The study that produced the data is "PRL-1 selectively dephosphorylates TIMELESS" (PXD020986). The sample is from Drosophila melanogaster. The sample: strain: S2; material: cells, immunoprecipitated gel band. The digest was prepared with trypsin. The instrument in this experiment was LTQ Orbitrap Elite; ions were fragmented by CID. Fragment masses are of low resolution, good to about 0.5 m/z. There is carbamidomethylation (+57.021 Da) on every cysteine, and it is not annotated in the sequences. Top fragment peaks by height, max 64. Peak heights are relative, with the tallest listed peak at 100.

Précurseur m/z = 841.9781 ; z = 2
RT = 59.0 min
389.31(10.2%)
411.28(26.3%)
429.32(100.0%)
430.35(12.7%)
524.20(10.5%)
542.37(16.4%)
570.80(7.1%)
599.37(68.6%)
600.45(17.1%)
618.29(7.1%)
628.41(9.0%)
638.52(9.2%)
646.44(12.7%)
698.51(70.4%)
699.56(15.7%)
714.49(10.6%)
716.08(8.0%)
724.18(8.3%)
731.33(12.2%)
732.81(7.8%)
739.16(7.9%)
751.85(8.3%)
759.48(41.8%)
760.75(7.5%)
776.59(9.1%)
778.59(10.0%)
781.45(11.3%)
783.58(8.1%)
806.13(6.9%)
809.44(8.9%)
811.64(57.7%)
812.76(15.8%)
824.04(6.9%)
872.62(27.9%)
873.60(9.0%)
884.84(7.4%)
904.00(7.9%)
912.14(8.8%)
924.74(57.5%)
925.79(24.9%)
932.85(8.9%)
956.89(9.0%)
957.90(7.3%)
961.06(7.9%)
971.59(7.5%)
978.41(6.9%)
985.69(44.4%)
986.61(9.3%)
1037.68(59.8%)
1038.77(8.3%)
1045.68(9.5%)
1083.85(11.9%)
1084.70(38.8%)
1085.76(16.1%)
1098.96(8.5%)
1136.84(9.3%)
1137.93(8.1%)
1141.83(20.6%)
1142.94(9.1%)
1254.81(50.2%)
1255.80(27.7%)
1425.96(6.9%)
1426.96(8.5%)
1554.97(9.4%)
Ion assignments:
y5 429.32
y6 542.37
y7 599.37
y8 698.51
y9 811.64
y10 924.74
y11 1037.68
y12 1136.84
y14 1425.96
y15 1554.97
b5 646.44
b6 759.48
b7 872.62
b8 985.69
b9 1084.70
b10 1141.83
b11 1254.81
y5-H2O 411.28
b5-H2O 628.41
a5 618.29
a6 731.33
y5 iso1 430.35
y7 iso1 600.45
y8 iso1 699.56
y9 iso1 812.76
b7 iso1 873.60
y10 iso1 925.79
b8 iso1 986.61
y11 iso1 1038.77
b9 iso1 1085.76
y12 iso1 1137.93
b10 iso1 1142.94
b11 iso1 1255.80
Candidates, best first:
- KECEVILLVGLPGAGK (prob. 99%)
Modifications: only the fixed ones
Formula: C75H131N19O22S
Monoisotopic mass: 1681.9437 Da
Error: -1.2 ppm
Intensity explained: 78%
Cleavages seen: 10 of 15
Observed mass: 1681.942 Da
Residues the ladder does not order: C3-E4, P12-K16